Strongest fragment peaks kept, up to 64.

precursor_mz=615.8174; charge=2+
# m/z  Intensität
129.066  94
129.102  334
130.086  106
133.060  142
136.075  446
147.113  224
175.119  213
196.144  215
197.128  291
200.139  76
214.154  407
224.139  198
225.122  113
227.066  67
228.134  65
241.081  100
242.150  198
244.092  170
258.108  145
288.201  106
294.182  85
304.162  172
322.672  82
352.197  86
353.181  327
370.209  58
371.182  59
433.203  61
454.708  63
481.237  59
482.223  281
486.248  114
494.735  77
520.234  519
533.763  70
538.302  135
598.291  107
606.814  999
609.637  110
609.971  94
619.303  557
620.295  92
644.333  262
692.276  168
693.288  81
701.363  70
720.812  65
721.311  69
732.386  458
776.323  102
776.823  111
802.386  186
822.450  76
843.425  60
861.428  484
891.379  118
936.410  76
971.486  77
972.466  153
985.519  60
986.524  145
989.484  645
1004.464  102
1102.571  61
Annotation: 175.119 [y1], 214.154 [a2], 224.139 [b2-H2O], 225.122 [b2-NH3], 242.150 [b2], 258.108 [int QE], 304.162 [y2], 352.197 [b3-H2O], 353.181 [b3-NH3], 370.209 [b3], 433.203 [y3], 481.237 [b4-H2O], 482.223 [b4-NH3], 520.234 [y4], 606.814 [precursor-H2O(2+)], 619.303 [y5], 732.386 [y6], 843.425 [y7-H2O], 861.428 [y7], 971.486 [y8-H2O], 972.466 [y8-NH3], 989.484 [y8], 1102.571 [y9]
Leading candidate: QLQELVSEER, 99%
Elemental formula: C51H87N15O20 | Precursor mass error: -4.0 ppm | Cleavages seen: 9 of 9 | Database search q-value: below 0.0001 | Neutral mass: 1229.620 Da

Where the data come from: The sample material stems from Cricetulus griseus. Cleaved with trypsin. These are HCD spectra acquired on Orbitrap Eclipse.